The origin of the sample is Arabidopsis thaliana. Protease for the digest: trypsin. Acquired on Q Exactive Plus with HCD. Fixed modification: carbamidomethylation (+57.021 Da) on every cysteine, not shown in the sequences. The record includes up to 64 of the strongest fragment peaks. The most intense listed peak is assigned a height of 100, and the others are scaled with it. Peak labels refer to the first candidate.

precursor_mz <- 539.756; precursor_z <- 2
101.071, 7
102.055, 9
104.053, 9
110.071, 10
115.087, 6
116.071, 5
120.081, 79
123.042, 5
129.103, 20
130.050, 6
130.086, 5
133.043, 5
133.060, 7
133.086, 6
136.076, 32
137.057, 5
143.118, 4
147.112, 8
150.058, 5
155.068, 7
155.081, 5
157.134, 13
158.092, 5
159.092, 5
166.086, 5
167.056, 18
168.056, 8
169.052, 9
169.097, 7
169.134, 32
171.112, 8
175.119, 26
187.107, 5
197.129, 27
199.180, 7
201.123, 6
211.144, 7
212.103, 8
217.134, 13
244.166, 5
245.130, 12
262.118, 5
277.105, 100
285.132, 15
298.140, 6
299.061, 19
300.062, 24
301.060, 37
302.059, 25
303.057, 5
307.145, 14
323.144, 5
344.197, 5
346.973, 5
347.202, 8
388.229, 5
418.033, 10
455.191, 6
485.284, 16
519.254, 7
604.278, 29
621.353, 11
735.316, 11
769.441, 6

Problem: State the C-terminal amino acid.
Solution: That is lysine (K).

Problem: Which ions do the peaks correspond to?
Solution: y1 +K at 147.112; y2 +C at 307.145; y5 +PAE at 604.278; y6 +M at 735.316; b2 +FP at 245.130; b3 +V at 344.197; y1-H2O at 129.103; y1-NH3 at 130.086; a2 at 217.134; int(PAE) at 298.140; imm(E) at 102.055; imm(M) at 104.053; imm(F) at 120.081; imm(C(cam)) at 133.043

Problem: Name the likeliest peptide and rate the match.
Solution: FPVMPAECK, 0.98

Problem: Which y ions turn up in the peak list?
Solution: y1, y2, y5 and y6.

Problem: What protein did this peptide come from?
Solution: Xyloglucan endotransglucosylase/hydrolase protein 4 (XTH4, Q39099), residues 283 to 291; the same sequence is also encoded elsewhere (other genes: 1).

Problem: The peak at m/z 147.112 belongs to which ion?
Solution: The m/z 147.112 peak is y1, meaning the last residue (K), charge 1+.